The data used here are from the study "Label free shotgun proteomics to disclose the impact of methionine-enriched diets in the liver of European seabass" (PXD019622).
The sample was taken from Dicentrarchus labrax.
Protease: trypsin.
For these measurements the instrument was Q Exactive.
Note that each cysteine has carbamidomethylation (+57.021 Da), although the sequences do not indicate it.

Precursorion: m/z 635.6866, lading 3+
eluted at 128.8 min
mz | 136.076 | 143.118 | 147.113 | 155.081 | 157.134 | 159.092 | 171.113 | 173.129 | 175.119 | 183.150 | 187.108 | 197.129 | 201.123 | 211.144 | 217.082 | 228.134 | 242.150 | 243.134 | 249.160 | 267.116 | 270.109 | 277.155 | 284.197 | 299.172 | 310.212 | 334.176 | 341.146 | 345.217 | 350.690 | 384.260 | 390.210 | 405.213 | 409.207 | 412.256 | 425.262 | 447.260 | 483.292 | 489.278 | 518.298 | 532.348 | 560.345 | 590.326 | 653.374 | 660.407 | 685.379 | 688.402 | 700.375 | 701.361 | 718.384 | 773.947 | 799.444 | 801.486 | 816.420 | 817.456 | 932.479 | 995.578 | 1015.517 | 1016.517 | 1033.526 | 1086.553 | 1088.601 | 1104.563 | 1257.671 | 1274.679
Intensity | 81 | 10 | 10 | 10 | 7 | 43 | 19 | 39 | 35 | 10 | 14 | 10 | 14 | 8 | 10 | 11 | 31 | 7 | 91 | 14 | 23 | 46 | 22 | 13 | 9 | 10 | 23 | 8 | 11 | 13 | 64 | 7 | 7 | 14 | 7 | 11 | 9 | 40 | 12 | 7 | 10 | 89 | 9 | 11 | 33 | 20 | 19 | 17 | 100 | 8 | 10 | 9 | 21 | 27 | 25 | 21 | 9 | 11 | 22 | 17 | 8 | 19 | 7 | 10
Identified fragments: Y immonium (136.076), int IG-CO (143.118), int IG (171.113), int TV-CO (173.129), y1 (175.119), int VS (187.108), int TV (201.123), int TD (217.082), int VQ (228.134), int GLA (242.150), a2 (249.160), b2 (277.155), int IGL (284.197), int GLAG (299.172), int YIG (334.176), y6-H2O²⁺ (350.690), y3 (390.210), b4 (447.260), y4 (489.278), a5 (532.348), b5 (560.345), y5 (590.326), a7 (660.407), b7 (688.402), y6-H2O (700.375), y6-NH3 (701.361), y6 (718.384), y7-H2O (799.444), b8 (801.486), y7 (817.456), y8 (932.479), y9-H2O (1015.517), y9-H2O+i (1016.517), y9 (1033.526), y10-H2O (1086.553), b11 (1088.601), y10 (1104.563), y12 (1274.679)
Suggested sequence: LYIGLAGLATDVQTVSQR
Assignment confidence: 99%
PTMs: none | Elemental formula: C84H141N23O27 | Monoisotopic mass: 1904.0367 Da | Precursor mass error: +0.7 ppm | Explained intensity: 74% | Backbone bonds with an ion: 14 of 17